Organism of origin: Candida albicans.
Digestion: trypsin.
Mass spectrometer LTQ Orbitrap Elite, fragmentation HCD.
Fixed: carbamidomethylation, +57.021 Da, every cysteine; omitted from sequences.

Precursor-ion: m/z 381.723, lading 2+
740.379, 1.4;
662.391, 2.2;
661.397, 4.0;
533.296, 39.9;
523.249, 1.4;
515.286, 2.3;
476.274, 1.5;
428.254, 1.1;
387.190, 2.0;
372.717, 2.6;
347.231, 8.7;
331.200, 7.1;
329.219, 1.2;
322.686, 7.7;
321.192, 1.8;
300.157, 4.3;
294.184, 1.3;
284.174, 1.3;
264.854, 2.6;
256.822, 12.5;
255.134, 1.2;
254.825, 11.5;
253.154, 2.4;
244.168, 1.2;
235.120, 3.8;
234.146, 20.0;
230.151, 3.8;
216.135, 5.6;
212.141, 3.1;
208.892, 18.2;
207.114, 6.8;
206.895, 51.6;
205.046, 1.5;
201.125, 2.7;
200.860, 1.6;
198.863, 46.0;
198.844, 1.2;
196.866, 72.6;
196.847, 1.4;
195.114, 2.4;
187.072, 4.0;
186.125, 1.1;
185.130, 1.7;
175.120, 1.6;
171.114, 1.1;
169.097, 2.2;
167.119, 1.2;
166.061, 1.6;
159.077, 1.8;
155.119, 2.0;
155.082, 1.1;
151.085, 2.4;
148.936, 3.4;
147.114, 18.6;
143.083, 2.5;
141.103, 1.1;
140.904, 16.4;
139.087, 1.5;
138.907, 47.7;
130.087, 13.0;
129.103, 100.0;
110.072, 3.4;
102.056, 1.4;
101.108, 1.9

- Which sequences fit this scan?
  1. TKGELSK (99%)

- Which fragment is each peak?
  101.11 is Imm-K | 102.06 is Imm-E | 129.10 is y1-H2O | 130.09 is y1-NH3 | 147.11 is y1 | 212.14 is b2-H2O | 216.14 is y2-H2O | 230.15 is b2 | 234.15 is y2 | 300.16 is b6-NH3^2+ | 322.69 is y6-NH3^2+ | 329.22 is y3-H2O | 331.20 is y6^2+ | 347.23 is y3 | 372.72 is precursor-H2O^2+ | 387.19 is internal-GELS | 428.25 is internal-KGEL | 476.27 is y4 | 515.29 is y5-H2O | 533.30 is y5 | 661.40 is y6

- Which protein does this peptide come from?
  ATP synthase subunit alpha (ATP1, A0A1D8PDC4), residues 523 to 529.

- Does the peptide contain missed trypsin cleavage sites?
  1 altogether: after K2.

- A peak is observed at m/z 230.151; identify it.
  m/z 230.151 is identified as b2, representing the first 2 residues (TK), charge 1+.